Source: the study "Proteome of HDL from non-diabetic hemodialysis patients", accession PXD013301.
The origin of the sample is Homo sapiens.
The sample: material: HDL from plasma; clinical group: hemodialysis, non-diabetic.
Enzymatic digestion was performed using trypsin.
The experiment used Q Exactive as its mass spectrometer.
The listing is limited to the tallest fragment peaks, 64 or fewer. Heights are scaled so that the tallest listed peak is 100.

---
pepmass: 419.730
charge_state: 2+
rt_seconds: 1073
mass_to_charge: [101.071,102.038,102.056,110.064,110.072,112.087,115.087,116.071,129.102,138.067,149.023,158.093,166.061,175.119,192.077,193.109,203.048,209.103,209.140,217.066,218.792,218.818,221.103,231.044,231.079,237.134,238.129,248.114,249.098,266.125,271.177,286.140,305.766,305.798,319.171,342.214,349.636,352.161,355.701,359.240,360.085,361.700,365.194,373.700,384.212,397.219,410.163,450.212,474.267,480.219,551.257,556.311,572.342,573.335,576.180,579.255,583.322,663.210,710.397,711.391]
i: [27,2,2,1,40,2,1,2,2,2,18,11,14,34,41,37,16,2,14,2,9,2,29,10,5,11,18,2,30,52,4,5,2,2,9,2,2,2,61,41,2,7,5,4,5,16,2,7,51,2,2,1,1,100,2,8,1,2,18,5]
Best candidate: [+57.0215]-AHVDALR
Assignment confidence: likely
Next best: AH[+57.0215]VDALR (unlikely)
Localization is not certain.
Protein: Apolipoprotein A-I (APOA1, P02647); Organism: Homo sapiens; Measured neutral mass: 837.445 Da
Identified fragments for the leading candidate:
a1	101.071
Imm-H	110.072
Imm-R-NH3	112.087
y1-NH3	158.093
y1	175.119
int. HV-CO	209.140
int. HV	237.134
a2	238.129
b2-H2O	248.114
b2	266.125
y2-NH3	271.177
int. VDA	286.140
y3-NH3	342.214
int. HVD	352.161
y6++	355.701
y3	359.240
b3	365.194
y4	474.267
b4	480.219
b5	551.257
y5-NH3	556.311
y5	573.335
y6	710.397